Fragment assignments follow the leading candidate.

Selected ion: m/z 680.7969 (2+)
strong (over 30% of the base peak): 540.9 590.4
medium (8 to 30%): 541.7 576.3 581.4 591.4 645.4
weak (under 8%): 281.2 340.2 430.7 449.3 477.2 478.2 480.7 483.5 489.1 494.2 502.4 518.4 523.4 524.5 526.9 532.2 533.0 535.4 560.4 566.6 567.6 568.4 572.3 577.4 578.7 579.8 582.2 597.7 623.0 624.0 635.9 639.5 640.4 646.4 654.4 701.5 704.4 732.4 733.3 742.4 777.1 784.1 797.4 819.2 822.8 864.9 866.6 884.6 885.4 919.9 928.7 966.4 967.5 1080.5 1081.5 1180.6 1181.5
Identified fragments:
y2 +VY 281.2
y8 884.6
b4 477.2
b6 +PA 645.4
b7 +S 732.4
b9 +SF 966.4
b10 +N 1080.5
b10^2 540.9
b11^2 +V 590.4
b11-H2O^2 581.4
b4+i 478.2
b6+i 646.4
b7+i 733.3
y8+i 885.4
b9+i 967.5
b10+i 1081.5
Top candidate: DSHHPASSFNVY (confident, 99%)
Modified residues: none; Monoisotopic mass: 1359.5844 Da; Matched intensity: 64%; Bond coverage: 6 of 11; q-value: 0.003; Neutral mass: 1359.579 Da; Specificity: one end was not made by the enzyme; Residues the ladder does not order: D1-H4, P5-A6, S8-F9

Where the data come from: The sample material stems from Sus scrofa domesticus. Sample conditions: strain: Pietrain; material: ejaculated spermatozoa; health: mature fertile; fraction: gel band 17; extract: SDS extraction, SDS-PAGE in-gel tryptic digest. The protease here was trypsin. The spectra come from LTQ Orbitrap Velos, and fragmentation was by CID. The fragment scans are low resolution (about ±0.5 m/z).